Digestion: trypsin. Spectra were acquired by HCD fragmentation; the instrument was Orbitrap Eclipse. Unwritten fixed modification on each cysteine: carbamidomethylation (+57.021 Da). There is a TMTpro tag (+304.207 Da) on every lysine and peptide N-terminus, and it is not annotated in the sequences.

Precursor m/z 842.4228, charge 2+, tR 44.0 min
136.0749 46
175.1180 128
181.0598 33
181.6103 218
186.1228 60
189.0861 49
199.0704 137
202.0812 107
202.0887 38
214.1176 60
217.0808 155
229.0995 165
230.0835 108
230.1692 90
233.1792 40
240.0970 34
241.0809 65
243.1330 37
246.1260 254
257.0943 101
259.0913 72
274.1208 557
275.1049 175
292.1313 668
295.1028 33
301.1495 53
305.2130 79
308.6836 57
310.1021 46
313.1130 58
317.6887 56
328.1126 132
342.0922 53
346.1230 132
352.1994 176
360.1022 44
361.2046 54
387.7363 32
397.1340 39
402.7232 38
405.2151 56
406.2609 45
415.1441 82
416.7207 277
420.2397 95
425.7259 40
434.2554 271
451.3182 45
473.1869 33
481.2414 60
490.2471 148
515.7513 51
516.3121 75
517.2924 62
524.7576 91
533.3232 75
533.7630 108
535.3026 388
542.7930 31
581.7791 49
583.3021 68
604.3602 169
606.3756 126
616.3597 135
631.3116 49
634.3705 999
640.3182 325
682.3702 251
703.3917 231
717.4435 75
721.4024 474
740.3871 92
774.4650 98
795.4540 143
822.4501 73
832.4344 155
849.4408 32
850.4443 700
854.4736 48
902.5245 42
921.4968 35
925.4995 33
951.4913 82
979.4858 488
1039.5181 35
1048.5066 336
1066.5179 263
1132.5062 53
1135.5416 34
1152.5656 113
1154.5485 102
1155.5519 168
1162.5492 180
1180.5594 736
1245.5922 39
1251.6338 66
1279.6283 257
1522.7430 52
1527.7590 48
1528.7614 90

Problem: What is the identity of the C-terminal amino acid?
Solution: Leucine or isoleucine (L/I)

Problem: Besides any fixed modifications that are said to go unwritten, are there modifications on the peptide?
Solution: No, none to report.

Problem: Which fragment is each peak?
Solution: [(292.13, "y2"), (405.22, "y3"), (434.26, "b1"), (535.30, "b2"), (634.37, "b3"), (721.40, "b4"), (850.44, "b5"), (979.49, "b6"), (1066.52, "b7"), (1180.56, "b8"), (1279.63, "b9"), (274.12, "y2-H2O"), (1132.51, "y10-NH3"), (517.29, "b2-H2O"), (616.36, "b3-H2O"), (703.39, "b4-H2O"), (832.43, "b5-H2O"), (1048.51, "b7-H2O"), (1162.55, "b8-H2O"), (406.26, "a1"), (606.38, "a3"), (822.45, "a5"), (951.49, "a6"), (1152.57, "a8"), (1251.63, "a9"), (186.12, "internal-NV-CO"), (189.09, "internal-SE-CO"), (199.07, "internal-SE-H2O"), (202.08, "internal-SN"), (214.12, "internal-NV"), (217.08, "internal-SE"), (241.08, "internal-EE-H2O"), (259.09, "internal-EE"), (301.15, "internal-SNV"), (328.11, "internal-SEE-H2O"), (346.12, "internal-SEE"), (305.21, "intact tag")]

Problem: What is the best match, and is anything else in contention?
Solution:
* ETVSEESNVLCL [very high]